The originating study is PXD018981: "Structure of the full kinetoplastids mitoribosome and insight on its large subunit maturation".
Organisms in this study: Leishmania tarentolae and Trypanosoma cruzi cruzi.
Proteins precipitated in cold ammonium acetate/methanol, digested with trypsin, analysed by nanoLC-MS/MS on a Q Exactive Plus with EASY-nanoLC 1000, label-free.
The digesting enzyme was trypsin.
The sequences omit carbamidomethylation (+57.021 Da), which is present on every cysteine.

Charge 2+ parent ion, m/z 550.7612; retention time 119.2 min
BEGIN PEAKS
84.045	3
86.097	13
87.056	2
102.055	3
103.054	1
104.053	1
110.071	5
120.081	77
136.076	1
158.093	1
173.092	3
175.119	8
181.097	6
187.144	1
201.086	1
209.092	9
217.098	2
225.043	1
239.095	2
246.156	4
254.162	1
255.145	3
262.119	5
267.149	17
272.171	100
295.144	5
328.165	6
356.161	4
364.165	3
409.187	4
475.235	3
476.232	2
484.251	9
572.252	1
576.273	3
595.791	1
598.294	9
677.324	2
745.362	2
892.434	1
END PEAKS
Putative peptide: (pyro)-QPFFNPDPR [0.99]
Mods: cyclisation to pyroglutamate on the N-terminus; Formula: C52H69N13O14; Precursor mass error: -0.8 ppm; Explained intensity: 83%; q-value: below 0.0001; Protein: Uncharacterized protein (LtaPh_2719700, A0A640KKQ5); Protein positions: 965-973; Precursor neutral mass: 1099.508 Da
Peak labels:
m/z 175.12: y1 +R
m/z 272.17: y2 +P
m/z 484.25: y4 +PD
m/z 598.29: y5 +N
m/z 745.36: y6 +F
m/z 892.43: y7 +F
m/z 209.09: b2 +(pyro)-QP
m/z 356.16: b3 +F
m/z 158.09: y1-NH3
m/z 254.16: y2-H2O
m/z 255.15: y2-NH3
m/z 84.05: a1
m/z 181.10: a2
m/z 328.17: a3
m/z 262.12: int FN
m/z 267.15: int FF-CO
m/z 295.14: int FF
m/z 409.19: int FFN
m/z 87.06: imm(N)
m/z 120.08: imm(F)